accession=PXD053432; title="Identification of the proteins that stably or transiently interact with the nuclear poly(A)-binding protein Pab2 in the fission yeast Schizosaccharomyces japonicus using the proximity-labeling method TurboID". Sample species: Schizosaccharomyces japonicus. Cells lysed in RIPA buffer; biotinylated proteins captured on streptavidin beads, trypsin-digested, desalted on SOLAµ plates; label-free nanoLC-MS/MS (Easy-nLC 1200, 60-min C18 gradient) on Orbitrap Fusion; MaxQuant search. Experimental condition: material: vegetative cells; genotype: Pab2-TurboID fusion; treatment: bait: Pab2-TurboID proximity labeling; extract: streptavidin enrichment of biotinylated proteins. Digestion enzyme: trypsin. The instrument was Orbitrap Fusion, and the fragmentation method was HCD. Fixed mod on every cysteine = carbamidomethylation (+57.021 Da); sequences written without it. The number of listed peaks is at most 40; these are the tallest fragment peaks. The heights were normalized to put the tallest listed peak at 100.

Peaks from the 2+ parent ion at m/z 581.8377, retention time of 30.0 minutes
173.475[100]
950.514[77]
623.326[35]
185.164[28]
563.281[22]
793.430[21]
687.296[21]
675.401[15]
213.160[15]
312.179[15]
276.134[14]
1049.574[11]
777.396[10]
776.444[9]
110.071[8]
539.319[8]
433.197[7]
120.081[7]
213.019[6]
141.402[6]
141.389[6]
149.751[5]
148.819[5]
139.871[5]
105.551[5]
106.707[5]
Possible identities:
#1 IVSSTGALSLSK	90%
Formula: C50H91N13O18 | Calculated mass: 1161.6605 Da | Bonds covered: 4 of 11 | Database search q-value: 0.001 | Neutral mass: 1161.661 Da | Order not fixed by the main ion series: G6-K12
Matched peaks:
ion	m/z
a2	185.164
b2	213.160
y7	675.401
y8	776.444
y10	950.514
y11	1049.574